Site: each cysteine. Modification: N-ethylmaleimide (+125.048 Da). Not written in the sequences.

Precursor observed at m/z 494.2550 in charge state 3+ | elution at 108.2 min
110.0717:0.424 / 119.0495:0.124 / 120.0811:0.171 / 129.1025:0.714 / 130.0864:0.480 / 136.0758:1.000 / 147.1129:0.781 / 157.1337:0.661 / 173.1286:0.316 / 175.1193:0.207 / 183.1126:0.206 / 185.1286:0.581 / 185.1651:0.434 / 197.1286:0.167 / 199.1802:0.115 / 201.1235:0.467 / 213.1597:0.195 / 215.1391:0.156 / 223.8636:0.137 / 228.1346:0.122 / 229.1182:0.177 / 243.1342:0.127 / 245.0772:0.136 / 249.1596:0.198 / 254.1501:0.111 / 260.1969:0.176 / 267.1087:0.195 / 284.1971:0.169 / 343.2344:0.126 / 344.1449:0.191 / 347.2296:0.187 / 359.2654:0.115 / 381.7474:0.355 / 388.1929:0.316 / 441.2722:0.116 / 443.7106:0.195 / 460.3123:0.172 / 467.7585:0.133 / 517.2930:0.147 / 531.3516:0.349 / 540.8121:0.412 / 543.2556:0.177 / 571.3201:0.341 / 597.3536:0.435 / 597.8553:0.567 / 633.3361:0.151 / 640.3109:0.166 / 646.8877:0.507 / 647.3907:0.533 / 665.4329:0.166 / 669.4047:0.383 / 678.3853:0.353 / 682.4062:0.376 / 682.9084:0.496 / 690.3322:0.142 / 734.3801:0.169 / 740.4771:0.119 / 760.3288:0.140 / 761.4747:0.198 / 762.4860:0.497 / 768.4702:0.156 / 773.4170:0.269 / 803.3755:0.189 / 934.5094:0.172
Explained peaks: y1+ +K at 147.11, y2+ +I at 260.20, y3+ +S at 347.23, y4+ +L at 460.31, y5+ +A at 531.35, y6+ +M[+15.9949] at 678.39, b4+ at 543.26, b5+ +P at 640.31, b6+ +Y at 803.38, y1-H2O+ at 129.10, y1-NH3+ at 130.09, a2+ at 249.16, H immonium at 110.07, Y immonium at 136.08
Top hit: LYHEPYM[+15.9949]ALSIK (confidence 99%)
Elemental formula: C69H105N15O19S
Theoretical neutral mass: 1479.7432 Da
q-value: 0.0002
Protein's organism: Drosophila melanogaster
Residues the ladder does not order: L1-E4

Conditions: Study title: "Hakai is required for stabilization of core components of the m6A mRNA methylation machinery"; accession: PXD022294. The sample was taken from Drosophila melanogaster. Sample details: strain: S2R+; material: cells; genotype: control knockdown (lacZ dsRNA). Cleavage enzyme: trypsin. For these measurements the instrument was Q Exactive Plus and fragmentation was done by HCD.